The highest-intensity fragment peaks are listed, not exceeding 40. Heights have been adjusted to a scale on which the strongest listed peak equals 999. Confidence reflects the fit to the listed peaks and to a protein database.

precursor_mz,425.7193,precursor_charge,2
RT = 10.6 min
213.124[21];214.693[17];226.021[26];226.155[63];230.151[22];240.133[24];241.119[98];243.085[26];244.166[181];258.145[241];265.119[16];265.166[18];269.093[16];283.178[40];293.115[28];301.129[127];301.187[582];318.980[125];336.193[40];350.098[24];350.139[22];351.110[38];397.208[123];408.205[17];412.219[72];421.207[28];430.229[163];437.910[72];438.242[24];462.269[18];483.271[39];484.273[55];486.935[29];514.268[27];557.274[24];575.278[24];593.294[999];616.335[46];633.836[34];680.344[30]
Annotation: y2 +PK at 244.166 | y3 +G at 301.187 | y4 +E at 430.229 | y5 +Y at 593.294 | y6++ +K[+72.0211] at 397.208 | b2 +GK[+72.0211] at 258.145 | b3 +Y at 421.207 | y2-H2O at 226.155 | y3-H2O at 283.178 | y4-H2O at 412.219 | y5-H2O at 575.278 | b2-H2O at 240.133 | b2-NH3 at 241.119 | a2 at 230.151 | internal-YE-CO at 265.119 | internal-YE at 293.115
Suggested sequence: GK[+72.0211]YEGPK
Probability: 90%
Other contenders: none
Modifications: lactylation on K2
Formula: C38H59N9O13
Protein: 5'-nucleotidase domain-containing protein 1 (NT5DC1, Q5TFE4)
Organism: Homo sapiens
Measured neutral mass: 849.424 Da
Order taken from the database: P6-K7

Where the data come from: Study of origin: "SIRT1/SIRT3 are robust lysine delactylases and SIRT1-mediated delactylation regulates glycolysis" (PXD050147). Species of origin: Homo sapiens. The sample: strain: HepG2; material: cells; health: hepatoblastoma; genotype: SIRT1 knockout; extract: lysine lactylation peptide enrichment (pan anti-Kla). Peptides were produced with trypsin as the protease. How were the spectra acquired? On Q Exactive HF, using HCD.